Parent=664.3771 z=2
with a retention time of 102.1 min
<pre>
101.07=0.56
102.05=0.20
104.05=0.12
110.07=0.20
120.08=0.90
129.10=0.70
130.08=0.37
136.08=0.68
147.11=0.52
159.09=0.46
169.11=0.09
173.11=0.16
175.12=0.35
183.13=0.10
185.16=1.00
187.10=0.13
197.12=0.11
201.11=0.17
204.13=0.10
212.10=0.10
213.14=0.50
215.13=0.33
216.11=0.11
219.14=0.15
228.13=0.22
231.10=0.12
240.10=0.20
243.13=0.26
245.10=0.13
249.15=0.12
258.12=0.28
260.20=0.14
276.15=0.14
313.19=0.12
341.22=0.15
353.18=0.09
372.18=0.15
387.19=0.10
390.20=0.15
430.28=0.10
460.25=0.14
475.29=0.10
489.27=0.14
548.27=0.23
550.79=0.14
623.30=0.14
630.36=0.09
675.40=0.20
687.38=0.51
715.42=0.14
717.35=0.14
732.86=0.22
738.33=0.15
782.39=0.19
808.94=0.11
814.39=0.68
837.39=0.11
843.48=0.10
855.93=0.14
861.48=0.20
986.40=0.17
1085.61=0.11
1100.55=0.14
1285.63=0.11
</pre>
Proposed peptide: IEELQLIVNEK
Match confidence: probable
Lower-ranked matches: n/a
Modified residues: none
Elemental formula: C59H102N14O20
Theoretical neutral mass: 1326.7395 Da
Precursor mass error: +0.1 ppm
Share of listed intensity explained: 19%
Organism: Gallus gallus
Fragment matches: y1+ (147.11), y2+ (276.15), y3+ (390.20), y4+ (489.27), y6+ (715.42), y7+ (843.48), y9+ (1085.61), b2+ (243.13), b3+ (372.18), a2+ (215.13), imm Q (101.07), imm E (102.05)

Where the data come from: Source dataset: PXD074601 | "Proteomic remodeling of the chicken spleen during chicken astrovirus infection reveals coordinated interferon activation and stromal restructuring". Source organism: Gallus gallus. The sample: strain: specific-pathogen-free White Leghorn; material: spleen; time: 4 days post-infection. Digestion protease: trypsin. Instrument | Q Exactive.